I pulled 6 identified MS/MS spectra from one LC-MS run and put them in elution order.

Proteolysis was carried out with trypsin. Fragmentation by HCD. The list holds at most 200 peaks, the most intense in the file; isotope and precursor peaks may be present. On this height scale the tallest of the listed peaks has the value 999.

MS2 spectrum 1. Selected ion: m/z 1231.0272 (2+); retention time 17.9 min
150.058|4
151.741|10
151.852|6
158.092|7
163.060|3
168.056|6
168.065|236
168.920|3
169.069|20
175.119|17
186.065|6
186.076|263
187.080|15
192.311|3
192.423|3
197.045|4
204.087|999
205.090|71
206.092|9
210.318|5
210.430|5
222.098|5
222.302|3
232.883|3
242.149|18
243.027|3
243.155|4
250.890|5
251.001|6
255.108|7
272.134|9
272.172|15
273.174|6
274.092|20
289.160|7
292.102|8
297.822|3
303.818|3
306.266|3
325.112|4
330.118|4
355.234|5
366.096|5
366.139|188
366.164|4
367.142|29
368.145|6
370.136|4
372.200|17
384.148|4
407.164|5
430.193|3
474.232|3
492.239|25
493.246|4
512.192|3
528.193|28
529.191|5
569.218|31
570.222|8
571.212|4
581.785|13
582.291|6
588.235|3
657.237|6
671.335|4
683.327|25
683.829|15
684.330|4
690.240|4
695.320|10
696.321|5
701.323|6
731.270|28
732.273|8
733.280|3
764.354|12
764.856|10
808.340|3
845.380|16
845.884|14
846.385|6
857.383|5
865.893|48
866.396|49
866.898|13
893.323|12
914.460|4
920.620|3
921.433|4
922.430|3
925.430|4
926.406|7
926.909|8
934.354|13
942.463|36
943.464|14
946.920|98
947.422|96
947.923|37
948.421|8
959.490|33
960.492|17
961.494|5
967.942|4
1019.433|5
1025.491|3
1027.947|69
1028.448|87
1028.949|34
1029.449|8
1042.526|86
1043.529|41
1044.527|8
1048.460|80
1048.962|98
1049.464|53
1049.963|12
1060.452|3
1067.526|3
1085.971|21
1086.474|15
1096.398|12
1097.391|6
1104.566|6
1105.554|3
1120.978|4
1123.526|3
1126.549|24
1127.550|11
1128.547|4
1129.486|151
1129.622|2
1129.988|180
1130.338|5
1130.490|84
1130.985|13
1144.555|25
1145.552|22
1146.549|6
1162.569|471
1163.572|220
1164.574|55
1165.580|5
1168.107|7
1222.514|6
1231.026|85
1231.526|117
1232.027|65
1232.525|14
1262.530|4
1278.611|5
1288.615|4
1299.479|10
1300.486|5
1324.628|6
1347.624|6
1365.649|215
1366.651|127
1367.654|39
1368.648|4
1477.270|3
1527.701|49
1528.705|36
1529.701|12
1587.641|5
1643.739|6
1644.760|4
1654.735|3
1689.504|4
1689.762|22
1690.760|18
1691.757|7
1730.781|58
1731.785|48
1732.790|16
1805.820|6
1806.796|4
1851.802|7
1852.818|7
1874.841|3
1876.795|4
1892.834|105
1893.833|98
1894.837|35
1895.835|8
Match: LQLSNDN[+1501.5553]R (highly likely)
PTMs: an N-glycan of composition HexNAc5Hex3 on N7
Molecular formula: C96H161N19O55
Calculated monoisotopic mass: 2460.0385 Da
Ions assigned:
- 175.12: y1 +R
- 242.15: b2 +LQ
- 168.07: HexNAc-2H2O oxonium
- 186.08: HexNAc-H2O oxonium
- 204.09: HexNAc oxonium
- 366.14: HexHexNAc oxonium
- 528.19: Hex2HexNAc oxonium
- 581.79: Y1++
- 683.33: Y2++
- 764.35: Y3++
- 845.38: Y4++
- 959.49: Y0
- 1162.57: Y1
- 1365.65: Y2
- 1527.70: Y3
- 1689.76: Y4
- 1231.03: precursor++
- 430.19: int(LSND)
- 169.07: HexNAc-2H2O oxonium isotope
- 187.08: HexNAc-H2O oxonium isotope
- 205.09: HexNAc oxonium isotope
- 206.09: HexNAc oxonium 2nd isotope
- 243.16: b2 isotope
- 367.14: HexHexNAc oxonium isotope
- 368.15: HexHexNAc oxonium 2nd isotope
- 529.19: Hex2HexNAc oxonium isotope
- 582.29: Y1++ isotope
- 683.83: Y2++ isotope
- 684.33: Y2++ 2nd isotope
- 764.86: Y3++ isotope
- 845.88: Y4++ isotope
- 846.39: Y4++ 2nd isotope
- 960.49: Y0 isotope
- 961.49: Y0 2nd isotope
- 1163.57: Y1 isotope
- 1164.57: Y1 2nd isotope
- 1165.58: Y1 3rd isotope
- 1231.53: precursor++ isotope
- 1232.03: precursor++ 2nd isotope
- 1232.53: precursor++ 3rd isotope
- 1366.65: Y2 isotope
- 1367.65: Y2 2nd isotope
- 1368.65: Y2 3rd isotope
- 1528.71: Y3 isotope
- 1529.70: Y3 2nd isotope
- 1690.76: Y4 isotope
- 1691.76: Y4 2nd isotope

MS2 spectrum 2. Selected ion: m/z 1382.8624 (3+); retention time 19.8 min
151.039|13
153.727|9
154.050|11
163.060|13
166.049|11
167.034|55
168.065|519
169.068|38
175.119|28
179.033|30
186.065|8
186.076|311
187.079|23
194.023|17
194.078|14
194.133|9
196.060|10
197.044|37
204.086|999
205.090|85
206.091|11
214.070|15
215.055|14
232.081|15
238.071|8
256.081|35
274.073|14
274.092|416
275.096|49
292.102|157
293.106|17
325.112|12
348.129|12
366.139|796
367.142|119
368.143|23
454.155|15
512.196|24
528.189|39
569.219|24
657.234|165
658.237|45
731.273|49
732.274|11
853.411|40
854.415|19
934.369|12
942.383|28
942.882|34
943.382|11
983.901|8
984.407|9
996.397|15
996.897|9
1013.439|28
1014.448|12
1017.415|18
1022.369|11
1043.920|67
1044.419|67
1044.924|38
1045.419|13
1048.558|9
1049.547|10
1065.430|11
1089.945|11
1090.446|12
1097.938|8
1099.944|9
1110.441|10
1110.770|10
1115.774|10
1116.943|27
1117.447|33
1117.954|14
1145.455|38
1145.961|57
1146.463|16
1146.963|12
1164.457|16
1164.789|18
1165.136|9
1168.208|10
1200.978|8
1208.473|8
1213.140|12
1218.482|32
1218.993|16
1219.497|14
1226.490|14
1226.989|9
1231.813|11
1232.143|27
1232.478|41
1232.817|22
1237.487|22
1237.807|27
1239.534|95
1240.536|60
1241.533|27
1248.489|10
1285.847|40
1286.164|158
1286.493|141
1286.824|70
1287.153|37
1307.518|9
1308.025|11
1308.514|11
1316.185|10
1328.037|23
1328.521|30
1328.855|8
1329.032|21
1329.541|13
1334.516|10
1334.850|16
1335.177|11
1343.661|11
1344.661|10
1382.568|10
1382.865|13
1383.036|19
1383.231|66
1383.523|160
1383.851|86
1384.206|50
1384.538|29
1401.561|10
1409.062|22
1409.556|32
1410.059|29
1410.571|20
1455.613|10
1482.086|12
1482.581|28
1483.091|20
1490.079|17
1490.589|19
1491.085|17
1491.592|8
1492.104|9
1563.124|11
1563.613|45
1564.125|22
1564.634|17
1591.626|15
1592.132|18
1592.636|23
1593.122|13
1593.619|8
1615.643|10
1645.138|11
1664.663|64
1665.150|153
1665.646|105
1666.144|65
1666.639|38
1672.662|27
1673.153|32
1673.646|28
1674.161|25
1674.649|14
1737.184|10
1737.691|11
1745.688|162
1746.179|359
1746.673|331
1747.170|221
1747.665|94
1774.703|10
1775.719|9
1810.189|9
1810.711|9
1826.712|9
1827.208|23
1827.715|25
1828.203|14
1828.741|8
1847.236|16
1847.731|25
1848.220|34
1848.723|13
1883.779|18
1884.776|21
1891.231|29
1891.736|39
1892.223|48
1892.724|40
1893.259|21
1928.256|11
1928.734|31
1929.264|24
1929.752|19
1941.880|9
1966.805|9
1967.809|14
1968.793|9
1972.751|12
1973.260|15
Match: GPN[+2262.8143]C[+57.0215]SEPEC[+57.0215]PGNC[+57.0215]HLR (highly likely)
PTMs: an N-glycan of composition HexNAc5Hex5Fuc1NeuAc1 on N3, carbamidomethylation on C4, carbamidomethylation on C9 and carbamidomethylation on C13
Molecular formula: C160H256N32O89S3
Calculated monoisotopic mass: 4145.5652 Da
Ions assigned:
- 175.12: y1 +R
- 853.41: y7
- 1013.44: y8 +C[+57.0215]
- 1239.53: y10 +PE
- 996.40: y8-NH3
- 168.07: HexNAc-2H2O oxonium
- 186.08: HexNAc-H2O oxonium
- 204.09: HexNAc oxonium
- 274.09: NeuAc-H2O oxonium
- 292.10: NeuAc oxonium
- 366.14: HexHexNAc oxonium
- 512.20: HexHexNAcFuc oxonium
- 528.19: Hex2HexNAc oxonium
- 657.23: HexHexNAcNeuAc oxonium
- 942.38: Y0++
- 1043.92: Y1++
- 1116.94: Y1+Fuc++
- 1145.46: Y2++
- 1218.48: Y2+Fuc++
- 1226.49: Y3++
- 1883.78: Y0
- 1382.87: precursor+++
- 169.07: HexNAc-2H2O oxonium isotope
- 187.08: HexNAc-H2O oxonium isotope
- 205.09: HexNAc oxonium isotope
- 206.09: HexNAc oxonium 2nd isotope
- 275.10: NeuAc-H2O oxonium isotope
- 293.11: NeuAc oxonium isotope
- 367.14: HexHexNAc oxonium isotope
- 368.14: HexHexNAc oxonium 2nd isotope
- 658.24: HexHexNAcNeuAc oxonium isotope
- 854.42: y7 isotope
- 942.88: Y0++ isotope
- 943.38: Y0++ 2nd isotope
- 1014.45: y8 isotope
- 1044.42: Y1++ isotope
- 1044.92: Y1++ 2nd isotope
- 1045.42: Y1++ 3rd isotope
- 1117.45: Y1+Fuc++ isotope
- 1117.95: Y1+Fuc++ 2nd isotope
- 1145.96: Y2++ isotope
- 1146.46: Y2++ 2nd isotope
- 1146.96: Y2++ 3rd isotope
- 1218.99: Y2+Fuc++ isotope
- 1219.50: Y2+Fuc++ 2nd isotope
- 1226.99: Y3++ isotope
- 1240.54: y10 isotope
- 1241.53: y10 2nd isotope
- 1884.78: Y0 isotope

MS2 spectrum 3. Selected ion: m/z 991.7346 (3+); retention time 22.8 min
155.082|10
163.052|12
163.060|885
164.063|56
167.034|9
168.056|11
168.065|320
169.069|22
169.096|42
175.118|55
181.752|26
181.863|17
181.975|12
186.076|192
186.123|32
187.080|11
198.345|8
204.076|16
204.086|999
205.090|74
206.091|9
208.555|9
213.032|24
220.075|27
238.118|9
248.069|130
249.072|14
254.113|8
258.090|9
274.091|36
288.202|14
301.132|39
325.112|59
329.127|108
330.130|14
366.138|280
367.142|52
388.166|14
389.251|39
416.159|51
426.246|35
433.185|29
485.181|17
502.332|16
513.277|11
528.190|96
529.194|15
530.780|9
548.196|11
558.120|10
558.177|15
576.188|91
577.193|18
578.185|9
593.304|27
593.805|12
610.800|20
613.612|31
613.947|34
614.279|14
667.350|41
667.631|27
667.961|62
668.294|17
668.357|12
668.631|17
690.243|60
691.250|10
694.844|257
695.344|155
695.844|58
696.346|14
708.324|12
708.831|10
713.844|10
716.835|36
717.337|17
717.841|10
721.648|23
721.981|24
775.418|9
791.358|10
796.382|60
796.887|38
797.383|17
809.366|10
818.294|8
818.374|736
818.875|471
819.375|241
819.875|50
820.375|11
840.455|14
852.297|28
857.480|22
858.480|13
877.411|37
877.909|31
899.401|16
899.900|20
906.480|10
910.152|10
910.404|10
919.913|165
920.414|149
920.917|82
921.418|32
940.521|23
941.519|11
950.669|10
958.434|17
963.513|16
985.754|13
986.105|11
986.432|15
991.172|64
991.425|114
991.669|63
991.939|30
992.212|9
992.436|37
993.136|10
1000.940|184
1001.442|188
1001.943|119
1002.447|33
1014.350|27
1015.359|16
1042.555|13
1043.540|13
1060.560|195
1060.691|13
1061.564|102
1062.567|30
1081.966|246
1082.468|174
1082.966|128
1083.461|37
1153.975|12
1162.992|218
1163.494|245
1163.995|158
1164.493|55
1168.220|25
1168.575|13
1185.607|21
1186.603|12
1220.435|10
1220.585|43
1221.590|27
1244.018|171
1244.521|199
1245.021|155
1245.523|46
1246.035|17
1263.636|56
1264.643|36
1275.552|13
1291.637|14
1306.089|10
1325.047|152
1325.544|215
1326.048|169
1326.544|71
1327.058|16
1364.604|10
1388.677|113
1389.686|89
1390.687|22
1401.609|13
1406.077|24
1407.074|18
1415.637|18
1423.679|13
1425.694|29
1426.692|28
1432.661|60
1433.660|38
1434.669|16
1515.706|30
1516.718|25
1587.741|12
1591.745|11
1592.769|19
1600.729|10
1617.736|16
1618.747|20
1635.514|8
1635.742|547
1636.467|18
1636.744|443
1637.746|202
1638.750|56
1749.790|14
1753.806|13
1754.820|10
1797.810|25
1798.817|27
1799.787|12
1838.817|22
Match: SC[+57.0215]PAC[+57.0215]PGSN[+1540.5285]ITIR (highly likely)
PTMs: carbamidomethylation on C2, carbamidomethylation on C5 and an N-glycan of composition HexNAc2Hex7 on N9
Molecular formula: C115H193N21O65S2
Calculated monoisotopic mass: 2972.1884 Da
Ions assigned:
- 175.12: y1 +R
- 288.20: y2 +I
- 389.25: y3 +T
- 502.33: y4 +I
- 857.48: y8
- 1185.61: y11 +PAC[+57.0215]
- 593.30: y11++
- 248.07: b2 +SC[+57.0215]
- 416.16: b4 +PA
- 576.19: b5 +C[+57.0215]
- 186.12: y3-H2O++
- 840.46: y8-NH3
- 1168.58: y11-NH3
- 558.18: b5-H2O
- 220.08: a2
- 388.17: a4
- 548.20: a5
- 168.07: HexNAc-2H2O oxonium
- 186.08: HexNAc-H2O oxonium
- 204.09: HexNAc oxonium
- 366.14: HexHexNAc oxonium
- 528.19: Hex2HexNAc oxonium
- 613.61: Y2+++
- 667.63: Y3+++
- 716.84: Y0++
- 721.65: Y4+++
- 818.37: Y1++
- 919.91: Y2++
- 1000.94: Y3++
- 1081.97: Y4++
- 1162.99: Y5++
- 1432.66: Y0
- 1635.74: Y1
- 1838.82: Y2
- 155.08: int(PG)
- 169.10: int(PA)
- 258.09: int(C[+57.0215]P)
- 329.13: int(C[+57.0215]PA)
- 169.07: HexNAc-2H2O oxonium isotope
- 187.08: HexNAc-H2O oxonium isotope
- 205.09: HexNAc oxonium isotope
- 206.09: HexNAc oxonium 2nd isotope
- 249.07: b2 isotope
- 330.13: int(C[+57.0215]PA) isotope
- 367.14: HexHexNAc oxonium isotope
- 529.19: Hex2HexNAc oxonium isotope
- 577.19: b5 isotope
- 593.81: y11++ isotope
- 613.95: Y2+++ isotope
- 614.28: Y2+++ 2nd isotope
- 667.96: Y3+++ isotope
- 668.29: Y3+++ 2nd isotope
- 668.63: Y3+++ 3rd isotope
- 717.34: Y0++ isotope
- 717.84: Y0++ 2nd isotope
- 721.98: Y4+++ isotope
- 818.88: Y1++ isotope
- 819.38: Y1++ 2nd isotope
- 819.88: Y1++ 3rd isotope
- 858.48: y8 isotope
- 920.41: Y2++ isotope
- 920.92: Y2++ 2nd isotope
- 921.42: Y2++ 3rd isotope
- 1001.44: Y3++ isotope
- 1001.94: Y3++ 2nd isotope
- 1002.45: Y3++ 3rd isotope
- 1082.47: Y4++ isotope
- 1082.97: Y4++ 2nd isotope
- 1083.46: Y4++ 3rd isotope
- 1163.49: Y5++ isotope
- 1164.00: Y5++ 2nd isotope
- 1164.49: Y5++ 3rd isotope
- 1186.60: y11 isotope
- 1433.66: Y0 isotope
- 1434.67: Y0 2nd isotope
- 1636.74: Y1 isotope
- 1637.75: Y1 2nd isotope
- 1638.75: Y1 3rd isotope

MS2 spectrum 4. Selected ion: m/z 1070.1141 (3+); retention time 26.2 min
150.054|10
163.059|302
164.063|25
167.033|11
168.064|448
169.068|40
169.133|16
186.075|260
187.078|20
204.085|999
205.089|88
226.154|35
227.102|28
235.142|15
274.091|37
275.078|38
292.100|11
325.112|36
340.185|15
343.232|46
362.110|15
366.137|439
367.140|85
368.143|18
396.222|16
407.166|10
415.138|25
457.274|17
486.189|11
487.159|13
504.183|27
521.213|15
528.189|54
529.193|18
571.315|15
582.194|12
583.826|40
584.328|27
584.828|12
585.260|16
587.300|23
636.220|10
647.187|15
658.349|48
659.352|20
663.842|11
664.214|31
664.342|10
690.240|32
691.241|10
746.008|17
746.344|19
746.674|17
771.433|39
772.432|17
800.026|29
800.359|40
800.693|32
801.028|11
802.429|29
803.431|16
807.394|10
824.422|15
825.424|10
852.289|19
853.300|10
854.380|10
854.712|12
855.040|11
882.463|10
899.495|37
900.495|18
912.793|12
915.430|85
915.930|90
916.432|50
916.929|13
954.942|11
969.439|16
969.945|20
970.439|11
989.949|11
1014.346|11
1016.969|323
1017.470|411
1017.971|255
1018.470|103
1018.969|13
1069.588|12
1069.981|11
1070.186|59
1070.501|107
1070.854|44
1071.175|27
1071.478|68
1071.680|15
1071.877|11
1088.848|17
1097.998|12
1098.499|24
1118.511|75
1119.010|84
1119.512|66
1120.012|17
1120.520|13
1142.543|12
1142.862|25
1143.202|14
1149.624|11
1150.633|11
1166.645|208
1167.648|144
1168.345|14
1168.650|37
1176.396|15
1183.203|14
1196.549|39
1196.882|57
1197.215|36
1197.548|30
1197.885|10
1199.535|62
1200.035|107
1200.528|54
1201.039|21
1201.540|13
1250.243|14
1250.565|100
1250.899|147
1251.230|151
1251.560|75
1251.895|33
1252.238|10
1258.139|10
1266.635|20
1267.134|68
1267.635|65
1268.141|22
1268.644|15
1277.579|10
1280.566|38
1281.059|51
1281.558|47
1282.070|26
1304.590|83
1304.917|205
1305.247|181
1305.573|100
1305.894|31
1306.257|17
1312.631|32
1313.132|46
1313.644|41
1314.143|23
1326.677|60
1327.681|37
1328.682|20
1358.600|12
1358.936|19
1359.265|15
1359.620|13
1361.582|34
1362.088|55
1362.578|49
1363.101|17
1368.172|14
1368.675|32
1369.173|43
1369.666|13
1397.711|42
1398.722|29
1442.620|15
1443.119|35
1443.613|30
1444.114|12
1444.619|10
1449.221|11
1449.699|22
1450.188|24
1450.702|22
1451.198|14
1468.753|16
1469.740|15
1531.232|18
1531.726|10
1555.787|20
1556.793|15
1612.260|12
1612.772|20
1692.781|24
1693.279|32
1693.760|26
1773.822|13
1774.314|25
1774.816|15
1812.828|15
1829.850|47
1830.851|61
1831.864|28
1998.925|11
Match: NC[+57.0215]SAAC[+57.0215]PGLQLSNNPVK carrying about 1378 Da of N-glycan of unsettled composition (highly likely)
Ions assigned:
- 343.23: y3 +PVK
- 457.27: y4 +N
- 571.32: y5 +N
- 658.35: y6 +S
- 771.43: y7 +L
- 899.50: y8 +Q
- 1166.65: y11 +PGL
- 583.83: y11++
- 1326.68: y12 +C[+57.0215]
- 663.84: y12++
- 1397.71: y13 +A
- 1468.75: y14 +A
- 1555.79: y15 +S
- 275.08: b2 +NC[+57.0215]
- 362.11: b3 +S
- 504.18: b5 +AA
- 664.21: b6 +C[+57.0215]
- 882.46: y8-NH3
- 1149.62: y11-NH3
- 415.14: b4-H2O
- 487.16: b5-NH3
- 647.19: b6-NH3
- 636.22: a6
- 168.06: HexNAc-2H2O oxonium
- 186.08: HexNAc-H2O oxonium
- 204.09: HexNAc oxonium
- 366.14: HexHexNAc oxonium
- 528.19: Hex2HexNAc oxonium
- 746.01: Y2+++
- 800.03: Y3+++
- 915.43: Y0++
- 1016.97: Y1++
- 1118.51: Y2++
- 1199.54: Y3++
- 1280.57: Y4++
- 1361.58: Y5++
- 1829.85: Y0
- 396.22: int(PGLQ)
- 169.07: HexNAc-2H2O oxonium isotope
- 187.08: HexNAc-H2O oxonium isotope
- 205.09: HexNAc oxonium isotope
- 367.14: HexHexNAc oxonium isotope
- 368.14: HexHexNAc oxonium 2nd isotope
- 529.19: Hex2HexNAc oxonium isotope
- 584.33: y11++ isotope
- 584.83: y11++ 2nd isotope
- 659.35: y6 isotope
- 664.34: y12++ isotope
- 746.34: Y2+++ isotope
- 746.67: Y2+++ 2nd isotope
- 772.43: y7 isotope
- 800.36: Y3+++ isotope
- 800.69: Y3+++ 2nd isotope
- 801.03: Y3+++ 3rd isotope
- 900.50: y8 isotope
- 915.93: Y0++ isotope
- 916.43: Y0++ 2nd isotope
- 916.93: Y0++ 3rd isotope
- 1017.47: Y1++ isotope
- 1017.97: Y1++ 2nd isotope
- 1018.47: Y1++ 3rd isotope
- 1119.01: Y2++ isotope
- 1119.51: Y2++ 2nd isotope
- 1120.01: Y2++ 3rd isotope
- 1150.63: y11-NH3 isotope
- 1167.65: y11 isotope
- 1168.65: y11 2nd isotope
- 1200.04: Y3++ isotope
- 1200.53: Y3++ 2nd isotope
- 1201.04: Y3++ 3rd isotope
- 1281.06: Y4++ isotope
- 1281.56: Y4++ 2nd isotope
- 1282.07: Y4++ 3rd isotope
- 1327.68: y12 isotope
- 1328.68: y12 2nd isotope
- 1362.09: Y5++ isotope
- 1362.58: Y5++ 2nd isotope
- 1398.72: y13 isotope
- 1556.79: y15 isotope
- 1830.85: Y0 isotope
- 1831.86: Y0 2nd isotope

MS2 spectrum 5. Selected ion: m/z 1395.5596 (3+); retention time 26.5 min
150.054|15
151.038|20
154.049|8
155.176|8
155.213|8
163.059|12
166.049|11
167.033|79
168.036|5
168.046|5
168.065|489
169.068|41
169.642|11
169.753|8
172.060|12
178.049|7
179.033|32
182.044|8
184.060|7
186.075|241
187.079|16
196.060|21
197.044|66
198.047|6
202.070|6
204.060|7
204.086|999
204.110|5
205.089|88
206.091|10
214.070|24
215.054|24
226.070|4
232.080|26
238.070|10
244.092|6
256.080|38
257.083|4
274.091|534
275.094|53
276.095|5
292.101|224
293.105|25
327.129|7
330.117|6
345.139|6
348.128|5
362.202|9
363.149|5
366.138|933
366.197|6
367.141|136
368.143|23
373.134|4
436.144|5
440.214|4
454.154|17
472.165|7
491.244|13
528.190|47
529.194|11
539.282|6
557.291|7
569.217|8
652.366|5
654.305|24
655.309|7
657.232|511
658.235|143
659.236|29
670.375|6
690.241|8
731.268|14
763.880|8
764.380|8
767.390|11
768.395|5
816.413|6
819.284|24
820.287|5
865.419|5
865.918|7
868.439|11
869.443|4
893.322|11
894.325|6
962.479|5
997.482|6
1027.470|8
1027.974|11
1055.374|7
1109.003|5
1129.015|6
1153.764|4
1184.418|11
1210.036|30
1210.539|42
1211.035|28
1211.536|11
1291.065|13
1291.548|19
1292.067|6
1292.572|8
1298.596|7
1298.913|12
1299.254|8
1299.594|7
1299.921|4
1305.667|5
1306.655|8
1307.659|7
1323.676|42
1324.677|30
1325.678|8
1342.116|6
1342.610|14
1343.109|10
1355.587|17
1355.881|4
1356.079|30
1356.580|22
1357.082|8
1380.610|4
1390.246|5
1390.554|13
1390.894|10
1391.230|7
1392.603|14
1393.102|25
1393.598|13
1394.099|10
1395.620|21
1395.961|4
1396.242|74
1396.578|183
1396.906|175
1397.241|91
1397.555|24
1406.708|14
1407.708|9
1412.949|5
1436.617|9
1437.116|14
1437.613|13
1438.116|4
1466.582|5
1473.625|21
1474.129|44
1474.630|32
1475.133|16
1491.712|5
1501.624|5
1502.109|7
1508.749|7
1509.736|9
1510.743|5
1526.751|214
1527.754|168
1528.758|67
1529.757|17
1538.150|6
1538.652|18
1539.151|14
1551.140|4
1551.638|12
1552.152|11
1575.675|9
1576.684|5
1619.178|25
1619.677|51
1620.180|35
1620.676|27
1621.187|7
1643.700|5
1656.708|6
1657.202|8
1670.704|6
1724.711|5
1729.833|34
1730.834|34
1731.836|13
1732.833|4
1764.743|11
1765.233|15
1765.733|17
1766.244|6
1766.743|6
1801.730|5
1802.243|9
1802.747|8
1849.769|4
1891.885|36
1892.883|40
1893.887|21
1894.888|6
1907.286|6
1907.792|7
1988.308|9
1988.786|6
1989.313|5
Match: IVN[+2861.0001]ETLYENTK (highly likely)
PTMs: an N-glycan of composition HexNAc5Hex6NeuAc3 on N3
Molecular formula: C167H270N22O100
Calculated monoisotopic mass: 4183.6719 Da
Ions assigned:
- 491.24: y4
- 654.31: y5 +Y
- 767.39: y6 +L
- 868.44: y7 +T
- 168.07: HexNAc-2H2O oxonium
- 186.08: HexNAc-H2O oxonium
- 204.09: HexNAc oxonium
- 274.09: NeuAc-H2O oxonium
- 292.10: NeuAc oxonium
- 366.14: HexHexNAc oxonium
- 528.19: Hex2HexNAc oxonium
- 657.23: HexHexNAcNeuAc oxonium
- 1323.68: Y0
- 1526.75: Y1
- 1729.83: Y2
- 1891.89: Y3
- 244.09: int(NE)
- 327.13: int(NET-H2O)
- 345.14: int(NET)
- 169.07: HexNAc-2H2O oxonium isotope
- 187.08: HexNAc-H2O oxonium isotope
- 205.09: HexNAc oxonium isotope
- 206.09: HexNAc oxonium 2nd isotope
- 275.09: NeuAc-H2O oxonium isotope
- 276.10: NeuAc-H2O oxonium 2nd isotope
- 293.11: NeuAc oxonium isotope
- 367.14: HexHexNAc oxonium isotope
- 368.14: HexHexNAc oxonium 2nd isotope
- 529.19: Hex2HexNAc oxonium isotope
- 655.31: y5 isotope
- 658.24: HexHexNAcNeuAc oxonium isotope
- 659.24: HexHexNAcNeuAc oxonium 2nd isotope
- 768.40: y6 isotope
- 869.44: y7 isotope
- 1324.68: Y0 isotope
- 1325.68: Y0 2nd isotope
- 1527.75: Y1 isotope
- 1528.76: Y1 2nd isotope
- 1529.76: Y1 3rd isotope
- 1730.83: Y2 isotope
- 1731.84: Y2 2nd isotope
- 1732.83: Y2 3rd isotope
- 1892.88: Y3 isotope
- 1893.89: Y3 2nd isotope
- 1894.89: Y3 3rd isotope

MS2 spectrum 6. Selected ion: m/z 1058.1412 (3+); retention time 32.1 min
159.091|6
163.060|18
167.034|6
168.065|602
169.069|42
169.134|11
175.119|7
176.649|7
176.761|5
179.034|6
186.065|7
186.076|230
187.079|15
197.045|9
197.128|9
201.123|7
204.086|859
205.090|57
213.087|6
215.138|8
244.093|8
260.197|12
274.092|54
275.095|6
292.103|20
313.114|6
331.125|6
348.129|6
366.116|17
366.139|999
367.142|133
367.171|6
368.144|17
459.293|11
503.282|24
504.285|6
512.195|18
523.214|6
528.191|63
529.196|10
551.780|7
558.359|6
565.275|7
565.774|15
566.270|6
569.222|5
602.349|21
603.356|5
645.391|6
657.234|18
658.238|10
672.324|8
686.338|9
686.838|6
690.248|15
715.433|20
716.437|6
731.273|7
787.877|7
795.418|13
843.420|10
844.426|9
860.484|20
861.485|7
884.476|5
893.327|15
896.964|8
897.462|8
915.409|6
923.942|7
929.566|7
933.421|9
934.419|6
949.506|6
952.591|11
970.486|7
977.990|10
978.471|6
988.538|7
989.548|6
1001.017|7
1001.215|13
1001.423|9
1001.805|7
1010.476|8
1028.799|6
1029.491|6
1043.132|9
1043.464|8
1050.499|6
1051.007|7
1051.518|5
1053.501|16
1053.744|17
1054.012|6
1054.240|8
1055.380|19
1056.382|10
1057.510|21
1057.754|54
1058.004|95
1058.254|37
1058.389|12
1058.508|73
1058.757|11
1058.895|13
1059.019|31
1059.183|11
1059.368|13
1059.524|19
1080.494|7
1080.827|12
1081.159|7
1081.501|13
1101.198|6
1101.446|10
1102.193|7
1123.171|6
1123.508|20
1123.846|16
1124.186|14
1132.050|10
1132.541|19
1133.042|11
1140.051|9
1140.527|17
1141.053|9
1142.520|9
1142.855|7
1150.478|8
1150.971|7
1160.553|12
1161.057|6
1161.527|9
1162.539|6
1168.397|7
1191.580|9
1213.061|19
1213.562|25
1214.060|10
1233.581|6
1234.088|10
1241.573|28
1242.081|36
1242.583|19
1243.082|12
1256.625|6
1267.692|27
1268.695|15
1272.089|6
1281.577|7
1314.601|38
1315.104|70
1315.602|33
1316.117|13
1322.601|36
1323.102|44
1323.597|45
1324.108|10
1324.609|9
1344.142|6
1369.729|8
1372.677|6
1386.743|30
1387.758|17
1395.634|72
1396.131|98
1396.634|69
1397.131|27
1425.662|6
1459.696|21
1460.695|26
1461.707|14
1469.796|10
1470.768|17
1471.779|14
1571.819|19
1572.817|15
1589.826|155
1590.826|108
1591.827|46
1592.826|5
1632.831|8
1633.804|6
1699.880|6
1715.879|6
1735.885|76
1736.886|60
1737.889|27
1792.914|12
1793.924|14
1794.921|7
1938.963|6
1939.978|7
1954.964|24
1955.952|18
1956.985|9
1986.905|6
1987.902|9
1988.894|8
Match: EVNDTLLVNELK plus an N-glycan near 1785 Da; its composition is open, taking the precursor as the M+1 isotope peak (highly likely)
Ions assigned:
- 260.20: y2 +LK
- 503.28: y4 +NE
- 602.35: y5 +V
- 715.43: y6 +L
- 168.07: HexNAc-2H2O oxonium
- 186.08: HexNAc-H2O oxonium
- 204.09: HexNAc oxonium
- 366.14: HexHexNAc oxonium
- 528.19: Hex2HexNAc oxonium
- 795.42: Y1++
- 977.99: Y3++
- 1386.74: Y0
- 1589.83: Y1
- 1792.91: Y2
- 1954.96: Y3
- 197.13: int(TL-H2O)
- 215.14: int(TL)
- 244.09: int(NE)
- 313.11: int(NDT-H2O)
- 331.13: int(NDT)
- 169.07: HexNAc-2H2O oxonium isotope
- 187.08: HexNAc-H2O oxonium isotope
- 205.09: HexNAc oxonium isotope
- 367.14: HexHexNAc oxonium isotope
- 368.14: HexHexNAc oxonium 2nd isotope
- 504.29: y4 isotope
- 529.20: Hex2HexNAc oxonium isotope
- 603.36: y5 isotope
- 716.44: y6 isotope
- 1387.76: Y0 isotope
- 1590.83: Y1 isotope
- 1591.83: Y1 2nd isotope
- 1592.83: Y1 3rd isotope
- 1793.92: Y2 isotope
- 1794.92: Y2 2nd isotope
- 1955.95: Y3 isotope